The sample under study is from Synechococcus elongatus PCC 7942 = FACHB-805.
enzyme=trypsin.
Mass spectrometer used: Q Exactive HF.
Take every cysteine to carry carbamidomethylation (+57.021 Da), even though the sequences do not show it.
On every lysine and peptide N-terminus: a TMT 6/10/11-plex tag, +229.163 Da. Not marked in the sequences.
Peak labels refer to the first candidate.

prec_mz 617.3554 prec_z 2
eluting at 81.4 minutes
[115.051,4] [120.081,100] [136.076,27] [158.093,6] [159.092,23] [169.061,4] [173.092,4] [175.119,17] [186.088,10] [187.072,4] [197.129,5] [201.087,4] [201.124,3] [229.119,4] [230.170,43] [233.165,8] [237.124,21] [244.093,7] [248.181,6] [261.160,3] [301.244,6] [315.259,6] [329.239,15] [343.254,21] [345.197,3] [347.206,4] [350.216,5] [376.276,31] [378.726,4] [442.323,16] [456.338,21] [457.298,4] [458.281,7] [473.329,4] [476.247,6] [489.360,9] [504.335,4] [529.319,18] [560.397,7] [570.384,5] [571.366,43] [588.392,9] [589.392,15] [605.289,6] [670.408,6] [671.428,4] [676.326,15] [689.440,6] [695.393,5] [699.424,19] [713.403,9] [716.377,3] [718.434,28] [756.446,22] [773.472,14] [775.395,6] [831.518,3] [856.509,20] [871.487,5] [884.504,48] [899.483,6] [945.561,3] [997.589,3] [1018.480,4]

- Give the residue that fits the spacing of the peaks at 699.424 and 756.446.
  Delta = 57.022; match: glycine (G) (residue mass 57.021).

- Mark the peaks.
  237.124 -> y2 | 343.254 -> b1 | 456.338 -> b2 | 571.366 -> b3 | 699.424 -> b4 | 756.446 -> b5 | 884.504 -> b6 | 997.589 -> b7 | 315.259 -> a1 | 671.428 -> a4 | 856.509 -> a6 | 120.081 -> Imm-F | 230.170 -> cleaved tag

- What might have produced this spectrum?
  LIDQGQIFA - high
Probably mixed in: VLFEIGGEVAEETAR [z=3] - 175.119 -> y1 | 347.206 -> y3 | 442.323 -> b2 | 476.247 -> y4 | 589.392 -> b3 | 605.289 -> y5 | 676.326 -> y6 | 718.434 -> b4 | 775.395 -> y7 | 831.518 -> b5 | 945.561 -> b7 | 1018.480 -> y10